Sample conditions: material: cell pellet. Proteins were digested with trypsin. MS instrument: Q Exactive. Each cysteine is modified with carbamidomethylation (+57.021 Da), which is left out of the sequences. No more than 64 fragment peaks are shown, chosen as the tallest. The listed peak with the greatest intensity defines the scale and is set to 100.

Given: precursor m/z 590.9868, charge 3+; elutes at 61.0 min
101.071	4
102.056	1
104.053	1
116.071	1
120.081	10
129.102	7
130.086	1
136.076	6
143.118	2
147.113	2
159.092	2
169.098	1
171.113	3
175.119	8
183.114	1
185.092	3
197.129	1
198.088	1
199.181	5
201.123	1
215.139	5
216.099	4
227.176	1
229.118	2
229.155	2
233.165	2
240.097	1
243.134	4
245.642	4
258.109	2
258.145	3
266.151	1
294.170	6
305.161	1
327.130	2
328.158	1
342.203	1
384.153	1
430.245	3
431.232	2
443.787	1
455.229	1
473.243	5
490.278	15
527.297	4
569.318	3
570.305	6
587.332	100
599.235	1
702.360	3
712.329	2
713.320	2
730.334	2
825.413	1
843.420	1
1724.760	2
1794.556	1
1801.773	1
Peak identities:
| m/z | ion |
|---|---|
| 587.332 | y5+ |
| 490.278 | y4+ |
| 120.081 | immonium F |
| 175.119 | y1+ |
| 570.305 | y5-NH3+ |
| 294.170 | y5++ |
| 215.139 | a2+ |
| 199.181 | internal-LL-CO |
| 243.134 | b2+ |
| 101.071 | immonium Q |
| 216.099 | internal-QS |
| 245.642 | y4++ |
| 702.360 | y6+ |
| 171.113 | internal-GL |
| 258.145 | internal-SGL |
| 712.329 | b8-H2O+ |
| 229.118 | internal-ID |
| 143.118 | internal-GL-CO |
| 258.109 | internal-EQ |
| 713.320 | b8-NH3+ |
| 730.334 | b8+ |
| 227.176 | internal-LL |
| 305.161 | y2-NH3+ |
| 201.123 | internal-ID-CO |
| 169.098 | internal-PA |
| 102.056 | immonium E |
| 266.151 | internal-PPA |
| 198.088 | internal-QS-H2O |
| 240.097 | internal-EQ-H2O |
| 342.203 | internal-LID |
| 825.413 | b9-H2O+ |
| 843.420 | b9+ |
First choice: IEQSGASGLLIDPPAFR (fairly confident)
Precursor error: +4.2 ppm | Cleavages seen: 7 of 16 | Protein: Uncharacterized protein (HMPREF9195_00888, A0AA87NR89) | Neutral mass: 1769.939 Da